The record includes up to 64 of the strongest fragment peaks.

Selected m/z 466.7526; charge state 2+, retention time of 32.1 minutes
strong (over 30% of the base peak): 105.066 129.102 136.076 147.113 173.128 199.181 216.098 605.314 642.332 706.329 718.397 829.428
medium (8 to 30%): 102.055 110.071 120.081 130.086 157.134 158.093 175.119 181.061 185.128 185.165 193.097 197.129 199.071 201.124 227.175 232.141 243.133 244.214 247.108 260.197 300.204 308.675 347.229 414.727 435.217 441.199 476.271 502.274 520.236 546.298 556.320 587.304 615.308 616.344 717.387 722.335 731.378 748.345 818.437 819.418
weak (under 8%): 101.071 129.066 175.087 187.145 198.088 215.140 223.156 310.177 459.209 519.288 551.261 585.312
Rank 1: LIGM[Oxidation]GNVGR - secure
Modified residues: oxidation on M4
Chemical formula: C38H69N13O12S
Monoisotopic mass: 931.4909 Da
Share of listed intensity explained: 25%
Cleavages seen: 5 of 8
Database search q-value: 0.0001
Protein: non-specific serine/threonine protein kinase (EHI_044640, C4LT85)
Location: 35-43
Species: Entamoeba histolytica
Measured neutral mass: 931.491 Da
Annotation: 158.093 y1-NH3 | 175.119 y1 | 199.181 a2 | 227.175 b2 | 232.141 y2 | 502.274 y5 | 585.312 y6-CH4SO | 642.332 y7-CH4SO | 706.329 y7 | 819.418 y8
Probable co-eluting peptide: SQIEESIK (2+, m/z 467.25): 147.113 y1 | 216.098 b2 | 260.197 y2 | 347.229 y3 | 476.271 y4 | 605.314 y5 | 718.397 y6

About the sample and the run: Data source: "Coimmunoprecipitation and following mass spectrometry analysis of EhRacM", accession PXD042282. Origin (species): Entamoeba histolytica HM-1:IMSS. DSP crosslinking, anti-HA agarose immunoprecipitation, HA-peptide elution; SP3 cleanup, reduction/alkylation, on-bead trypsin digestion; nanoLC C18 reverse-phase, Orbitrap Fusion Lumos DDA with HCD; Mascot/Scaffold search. Sample details: strain: HM-1:IMSS; material: trophozoites; genotype: empty vector (pEhEx-HA mock); treatment: DSP crosslinking; medium: BIS medium; extract: anti-HA co-immunoprecipitation eluate. Digested with trypsin. The instrument was Orbitrap Fusion Lumos.